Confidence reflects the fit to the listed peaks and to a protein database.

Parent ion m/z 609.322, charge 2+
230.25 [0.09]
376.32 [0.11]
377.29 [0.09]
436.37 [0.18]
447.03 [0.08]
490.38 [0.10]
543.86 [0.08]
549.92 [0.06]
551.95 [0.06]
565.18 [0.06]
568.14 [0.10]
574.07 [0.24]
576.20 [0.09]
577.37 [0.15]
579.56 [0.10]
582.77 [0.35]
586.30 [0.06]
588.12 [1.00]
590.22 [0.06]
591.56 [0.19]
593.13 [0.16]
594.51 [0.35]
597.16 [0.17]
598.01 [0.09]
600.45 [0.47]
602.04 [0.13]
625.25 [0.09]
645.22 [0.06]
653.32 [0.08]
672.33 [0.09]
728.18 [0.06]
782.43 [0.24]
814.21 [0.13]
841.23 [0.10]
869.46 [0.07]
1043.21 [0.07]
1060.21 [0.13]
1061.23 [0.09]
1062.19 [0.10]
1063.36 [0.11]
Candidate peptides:
#1 [TMT6plex]-FLYESSSR	0.99
PTMs: a TMT 6/10/11-plex tag on the N-terminus | Share of listed intensity explained: 21% | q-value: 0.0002 | Protein match: Condensin-2 complex subunit G2 (NCAPG2, Q86XI2) | Protein positions: 1128-1135 | Protein's organism: Homo sapiens
Assigned peaks:
| m/z | ion |
|---|---|
| 436.37 | y4 |
| 565.18 | y5 +E |
| 377.29 | b1 +[TMT6plex]-F |
| 490.38 | b2 +L |
| 653.32 | b3 +Y |
| 782.43 | b4 +E |
| 869.46 | b5 +S |
| 600.45 | precursor-H2O 2+ |

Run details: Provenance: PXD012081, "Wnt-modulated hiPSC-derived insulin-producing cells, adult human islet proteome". The analysed material came from Homo sapiens. Experimental condition: run type: fraction series; material: hiPSC-derived pancreatic endocrine cells and adult pancreatic islets (mixed in TMT pool); extract: basic pH reversed-phase peptide fraction. The digesting enzyme was trypsin. Measured on Orbitrap Fusion (CID). Fragments were measured at unit resolution, so match them within 0.5 m/z.